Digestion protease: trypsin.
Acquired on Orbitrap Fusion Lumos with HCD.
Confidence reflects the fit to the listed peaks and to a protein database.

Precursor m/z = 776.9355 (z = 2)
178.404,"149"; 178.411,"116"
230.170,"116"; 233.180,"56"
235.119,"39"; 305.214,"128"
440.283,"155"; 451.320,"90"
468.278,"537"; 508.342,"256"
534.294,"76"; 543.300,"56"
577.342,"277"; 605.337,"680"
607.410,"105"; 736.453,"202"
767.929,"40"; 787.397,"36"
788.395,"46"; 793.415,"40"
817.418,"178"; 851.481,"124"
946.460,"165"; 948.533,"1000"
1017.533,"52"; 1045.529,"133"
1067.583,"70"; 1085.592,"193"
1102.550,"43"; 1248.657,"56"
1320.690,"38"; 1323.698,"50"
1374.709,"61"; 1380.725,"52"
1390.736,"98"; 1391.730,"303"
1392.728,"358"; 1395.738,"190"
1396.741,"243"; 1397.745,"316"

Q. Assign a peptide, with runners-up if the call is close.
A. {"[TMTpro]-YHPDEVGK[TMTpro]": "near certain"}

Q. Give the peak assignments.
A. 235.119 HP internal, 305.214 whole tag, 440.283 a1, 451.320 y1, 468.278 b1, 508.342 y2, 534.294 y7-H2O(2+), 543.300 y7(2+), 577.342 a2, 605.337 b2, 607.410 y3, 736.453 y4, 767.929 parent-H2O(2+), 817.418 b4, 851.481 y5, 946.460 b5, 948.533 y6, 1017.533 a6, 1045.529 b6, 1067.583 y7-H2O, 1085.592 y7, 1102.550 b7

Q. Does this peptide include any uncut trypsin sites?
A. None present.

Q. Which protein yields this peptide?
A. Serrate RNA effector molecule homolog (SRRT, Q9BXP5), residues 201 to 208.

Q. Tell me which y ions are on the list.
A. y1, y2, y3, y4, y5, y6 and y7.

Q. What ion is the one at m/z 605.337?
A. At m/z 605.337: b2, corresponding to the first 2 residues (YH), charge 1+.